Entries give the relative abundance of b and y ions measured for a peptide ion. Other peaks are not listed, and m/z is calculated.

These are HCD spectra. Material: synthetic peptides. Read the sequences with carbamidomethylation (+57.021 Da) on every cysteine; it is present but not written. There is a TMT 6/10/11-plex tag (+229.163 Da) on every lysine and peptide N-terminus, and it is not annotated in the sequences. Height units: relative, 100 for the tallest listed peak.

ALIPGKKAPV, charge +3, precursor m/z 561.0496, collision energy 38
[215.139, 15] y2
[286.176, 2] y3
[301.207, 31] b1
[414.291, 57] b2
[519.857, 5] b6 2+
[527.375, 66] b3
[529.360, 4] y6 2+
[577.887, 100] y7 2+
[624.428, 1] b4
[634.429, 16] y8 2+
[643.434, 7] y4
[681.450, 1] b5
[690.971, 13] y9 2+
[698.486, 4] b7 2+
[734.005, 4] b8 2+
[1057.713, 2] y6
[1154.766, 16] y7

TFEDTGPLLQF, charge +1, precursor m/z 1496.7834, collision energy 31
[294.145, 2] y2
[331.218, 12] b1
[478.286, 12] b2
[607.329, 25] b3
[617.366, 6] y5
[674.387, 1] y6
[722.356, 100] b4
[823.404, 42] b5
[880.425, 52] b6
[977.478, 19] b7
[1090.562, 73] b8
[1203.646, 53] b9
[1331.704, 28] b10

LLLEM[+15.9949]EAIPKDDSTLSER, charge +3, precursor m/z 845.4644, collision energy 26
[175.119, 27] y1
[343.254, 28] b1
[456.338, 16] b2
[569.422, 17] b3
[688.865, 100] y10 2+
[692.357, 58] y6
[698.465, 21] b4
[745.407, 12] y11 2+
[780.925, 36] y12 2+
[807.384, 21] y7
[864.505, 32] b11 2+
[918.964, 11] y14 2+
[922.018, 51] b12 2+
[983.485, 7] y15 2+
[1040.027, 7] y16 2+
[1045.580, 13] b7
[1072.600, 7] b15 2+
[1096.570, 10] y17 2+
[1158.664, 25] b8
[1180.637, 18] b17 2+
[1376.722, 15] y10

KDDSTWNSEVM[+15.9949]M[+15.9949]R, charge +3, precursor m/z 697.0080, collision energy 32
[175.119, 9] y1
[294.218, 2] b1 2+
[322.154, 1] y2
[351.731, 32] b2 2+
[409.245, 100] b3 2+
[452.761, 8] b4 2+
[469.190, 1] y3
[503.284, 19] b5 2+
[568.258, 4] y4
[596.324, 15] b6 2+
[653.346, 24] b7 2+
[696.862, 19] b8 2+
[702.455, 1] b2
[761.383, 39] b9 2+
[784.333, 3] y6
[810.917, 17] b10 2+
[817.482, 2] b3
[884.435, 5] b11 2+
[898.376, 5] y7
[957.953, 2] b12 2+
[1005.562, 3] b5
[1084.455, 1] y8
[1272.535, 4] y10
[1387.562, 1] y11

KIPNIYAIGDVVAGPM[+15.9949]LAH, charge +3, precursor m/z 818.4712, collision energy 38
[156.077, 74] y1
[227.114, 26] y2
[294.218, 12] b1 2+
[340.198, 10] y3
[350.760, 20] b2 2+
[399.286, 1] b3 2+
[456.308, 89] b4 2+
[487.233, 2] y4
[512.850, 71] b5 2+
[584.286, 6] y5
[587.428, 27] b1
[594.381, 83] b6 2+
[629.900, 100] b7 2+
[641.308, 8] y6
[686.442, 27] b8 2+
[700.512, 25] b2
[712.345, 7] y7
[714.953, 9] b9 2+
[772.466, 90] b10 2+
[811.413, 3] y8
[822.000, 27] b11 2+
[871.534, 9] b12 2+
[907.053, 5] b13 2+
[910.482, 1] y9
[911.608, 8] b4
[935.564, 4] b14 2+
[1024.692, 6] b5
[1082.530, 2] y11
[1187.755, 5] b6
[1258.792, 6] b7
[1371.876, 2] b8
[1543.925, 2] b10

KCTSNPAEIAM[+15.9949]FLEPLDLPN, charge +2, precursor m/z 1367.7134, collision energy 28
[230.114, 35] y2
[343.198, 12] y3
[587.428, 5] b1
[668.361, 83] y6
[765.921, 5] b10 2+
[797.404, 13] y7
[839.439, 18] b11 2+
[912.973, 23] b12 2+
[935.538, 3] b4
[969.515, 37] b13 2+
[1034.036, 100] b14 2+
[1049.581, 18] b5
[1057.556, 3] y9
[1082.563, 5] b15 2+
[1139.105, 10] b16 2+
[1196.618, 67] b17 2+
[1217.671, 5] b7
[1253.160, 50] b18 2+
[1346.714, 12] b8
[1459.798, 15] b9
[1530.835, 7] b10

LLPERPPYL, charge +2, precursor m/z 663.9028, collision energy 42
[132.102, 1] y1
[295.165, 10] y2
[343.254, 86] b1
[392.218, 21] y3
[419.771, 11] b5 2+
[456.338, 100] b2
[468.297, 4] b6 2+
[489.271, 79] y4
[645.372, 12] y5
[682.434, 14] b4
[774.414, 2] y6
[838.535, 3] b5
[871.467, 42] y7
[984.551, 26] y8